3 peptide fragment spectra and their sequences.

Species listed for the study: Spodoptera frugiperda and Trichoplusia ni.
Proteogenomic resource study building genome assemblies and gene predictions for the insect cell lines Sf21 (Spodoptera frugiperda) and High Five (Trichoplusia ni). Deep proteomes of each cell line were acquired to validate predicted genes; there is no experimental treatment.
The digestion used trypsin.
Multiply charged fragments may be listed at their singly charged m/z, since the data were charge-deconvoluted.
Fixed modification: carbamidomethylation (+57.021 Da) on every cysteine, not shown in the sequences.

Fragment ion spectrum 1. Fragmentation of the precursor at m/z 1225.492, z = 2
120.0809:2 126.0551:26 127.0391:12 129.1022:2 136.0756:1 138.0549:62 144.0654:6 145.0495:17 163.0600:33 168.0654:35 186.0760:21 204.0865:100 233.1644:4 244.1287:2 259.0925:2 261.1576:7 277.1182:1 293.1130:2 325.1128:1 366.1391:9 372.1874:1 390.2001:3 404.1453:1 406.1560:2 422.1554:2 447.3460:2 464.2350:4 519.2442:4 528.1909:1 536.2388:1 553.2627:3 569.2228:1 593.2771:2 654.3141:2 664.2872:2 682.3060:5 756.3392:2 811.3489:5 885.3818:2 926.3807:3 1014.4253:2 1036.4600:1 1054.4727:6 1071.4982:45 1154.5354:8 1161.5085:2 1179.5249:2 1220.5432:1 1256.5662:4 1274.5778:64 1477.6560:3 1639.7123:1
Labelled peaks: 553.2627 -> y_4+ | 261.1576 -> b_2+ | 390.2001 -> b_3+ | 519.2442 -> b_4+ | 682.3060 -> b_5+ | 811.3489 -> b_6+ | 129.1022 -> y_1-H2O+ | 244.1287 -> y_2-NH3+ | 536.2388 -> y_4-NH3+ | 372.1874 -> b_3-H2O+ | 664.2872 -> b_5-H2O+ | 233.1644 -> a_2+ | 654.3141 -> a_5+ | 138.0549 -> oxonium HexNAc fragment | 144.0654 -> oxonium HexNAc fragment | 168.0654 -> oxonium HexNAc-2H2O | 186.0760 -> oxonium HexNAc-H2O | 204.0865 -> oxonium HexNAc | 366.1391 -> oxonium HexHexNAc | 528.1909 -> oxonium Hex2HexNAc | 1071.4982 -> Y0+ | 1274.5778 -> Y1+ | 1477.6560 -> Y2+ | 1639.7123 -> Y3+ | 259.0925 -> int. EE | 277.1182 -> int. FE | 293.1130 -> int. EY | 404.1453 -> int. EEY-H2O | 422.1554 -> int. EEY | 569.2228 -> int. FEEY | 120.0809 -> immonium F | 136.0756 -> immonium Y
Match: LFEEYEN(+1378.48)K (probable)
Formula: C101H156N12O57

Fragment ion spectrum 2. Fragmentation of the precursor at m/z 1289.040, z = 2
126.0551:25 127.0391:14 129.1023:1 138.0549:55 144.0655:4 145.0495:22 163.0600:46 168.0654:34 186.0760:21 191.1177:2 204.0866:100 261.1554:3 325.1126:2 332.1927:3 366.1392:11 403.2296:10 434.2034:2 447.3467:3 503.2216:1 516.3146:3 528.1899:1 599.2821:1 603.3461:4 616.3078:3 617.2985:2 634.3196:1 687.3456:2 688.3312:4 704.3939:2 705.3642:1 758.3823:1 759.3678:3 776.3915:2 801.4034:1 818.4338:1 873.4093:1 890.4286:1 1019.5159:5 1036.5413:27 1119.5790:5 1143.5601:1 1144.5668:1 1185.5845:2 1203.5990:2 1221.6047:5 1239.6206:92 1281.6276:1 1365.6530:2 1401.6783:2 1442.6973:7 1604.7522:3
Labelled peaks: 261.1554 -> y_2+ | 332.1927 -> y_3+ | 403.2296 -> y_4+ | 516.3146 -> y_5+ | 603.3461 -> y_6+ | 704.3939 -> y_7+ | 818.4338 -> y_8+ | 434.2034 -> b_4+ | 634.3196 -> b_6+ | 776.3915 -> b_8+ | 890.4286 -> b_9+ | 129.1023 -> y_1-H2O+ | 801.4034 -> y_8-NH3+ | 503.2216 -> b_5-H2O+ | 616.3078 -> b_6-H2O+ | 617.2985 -> b_6-NH3+ | 687.3456 -> b_7-H2O+ | 688.3312 -> b_7-NH3+ | 758.3823 -> b_8-H2O+ | 759.3678 -> b_8-NH3+ | 873.4093 -> b_9-NH3+ | 191.1177 -> a_2+ | 138.0549 -> oxonium HexNAc fragment | 144.0655 -> oxonium HexNAc fragment | 168.0654 -> oxonium HexNAc-2H2O | 186.0760 -> oxonium HexNAc-H2O | 204.0866 -> oxonium HexNAc | 366.1392 -> oxonium HexHexNAc | 528.1899 -> oxonium Hex2HexNAc | 1036.5413 -> Y0+ | 1239.6206 -> Y1+ | 1442.6973 -> Y2+ | 1604.7522 -> Y3+
Match: AFN(+1540.53)TSIAANK (probable)
Formula: C103H169N15O60

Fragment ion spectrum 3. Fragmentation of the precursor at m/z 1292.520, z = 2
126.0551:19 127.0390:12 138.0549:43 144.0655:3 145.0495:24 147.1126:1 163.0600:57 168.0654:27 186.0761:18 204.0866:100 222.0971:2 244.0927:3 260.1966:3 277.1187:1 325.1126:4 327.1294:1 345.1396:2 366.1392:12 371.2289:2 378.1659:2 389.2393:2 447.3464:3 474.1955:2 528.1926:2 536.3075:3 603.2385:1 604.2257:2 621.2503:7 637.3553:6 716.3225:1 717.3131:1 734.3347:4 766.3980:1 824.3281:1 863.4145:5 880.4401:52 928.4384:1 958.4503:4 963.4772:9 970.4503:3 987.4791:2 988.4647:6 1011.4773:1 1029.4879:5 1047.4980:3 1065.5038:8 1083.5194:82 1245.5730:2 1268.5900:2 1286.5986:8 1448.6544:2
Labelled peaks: 147.1126 -> y_1+ | 260.1966 -> y_2+ | 389.2393 -> y_3+ | 536.3075 -> y_4+ | 637.3553 -> y_5+ | 766.3980 -> y_6+ | 244.0927 -> b_2+ | 345.1396 -> b_3+ | 621.2503 -> b_5+ | 734.3347 -> b_6+ | 371.2289 -> y_3-H2O+ | 327.1294 -> b_3-H2O+ | 474.1955 -> b_4-H2O+ | 603.2385 -> b_5-H2O+ | 604.2257 -> b_5-NH3+ | 716.3225 -> b_6-H2O+ | 717.3131 -> b_6-NH3+ | 138.0549 -> oxonium HexNAc fragment | 144.0655 -> oxonium HexNAc fragment | 168.0654 -> oxonium HexNAc-2H2O | 186.0761 -> oxonium HexNAc-H2O | 204.0866 -> oxonium HexNAc | 366.1392 -> oxonium HexHexNAc | 528.1926 -> oxonium Hex2HexNAc | 880.4401 -> Y0+ | 1083.5194 -> Y1+ | 1286.5986 -> Y2+ | 1448.6544 -> Y3+ | 277.1187 -> int. FE | 378.1659 -> int. ETF
Match: N(+1702.58)ETFEIK as its M+1 isotope (probable)
Formula: C103H167N11O64